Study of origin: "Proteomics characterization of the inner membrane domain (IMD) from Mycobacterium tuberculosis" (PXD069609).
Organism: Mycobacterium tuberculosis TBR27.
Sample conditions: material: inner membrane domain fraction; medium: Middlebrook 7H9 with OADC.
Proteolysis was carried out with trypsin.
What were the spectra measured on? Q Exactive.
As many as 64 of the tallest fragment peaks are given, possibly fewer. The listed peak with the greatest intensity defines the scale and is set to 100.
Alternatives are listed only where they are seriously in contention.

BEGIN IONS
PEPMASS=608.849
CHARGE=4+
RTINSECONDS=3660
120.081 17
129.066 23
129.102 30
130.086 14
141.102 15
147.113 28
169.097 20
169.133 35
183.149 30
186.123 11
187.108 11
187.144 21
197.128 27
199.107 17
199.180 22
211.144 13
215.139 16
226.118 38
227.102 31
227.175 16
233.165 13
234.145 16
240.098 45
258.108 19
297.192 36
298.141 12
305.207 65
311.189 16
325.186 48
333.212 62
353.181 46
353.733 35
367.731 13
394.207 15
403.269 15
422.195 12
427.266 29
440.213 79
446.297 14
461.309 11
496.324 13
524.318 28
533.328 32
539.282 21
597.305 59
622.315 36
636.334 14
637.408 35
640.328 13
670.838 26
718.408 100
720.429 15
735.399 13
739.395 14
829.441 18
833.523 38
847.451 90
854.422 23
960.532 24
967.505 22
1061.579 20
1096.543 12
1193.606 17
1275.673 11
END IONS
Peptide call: IGKQPIPVPAGVDVTIEGQSISVK 99%
Modifications: none
Formula: C109H186N28O34
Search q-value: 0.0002
Protein: Large ribosomal subunit protein uL6 (rplF, P9WH81)
Protein positions: 4-27
Species: Mycobacterium tuberculosis
Observed mass: 2431.367 Da
Explained peaks:
- y1-H2O, 129.10
- y1-NH3, 130.09
- b3-H2O^2, 141.10
- y1, 147.11
- y4-NH3^2, 215.14
- int. PAG, 226.12
- int. VPAG, 325.19
- y3, 333.21
- b7^2, 367.73
- b4, 427.27
- int. PAGVD, 440.21
- y4, 446.30
- a5, 496.32
- b5, 524.32
- y5, 533.33
- int. PAGVDV, 539.28
- b6, 637.41
- y7, 718.41
- y8-H2O, 829.44
- b8, 833.52
- y8, 847.45
- y9, 960.53
- y10, 1061.58
- y12, 1275.67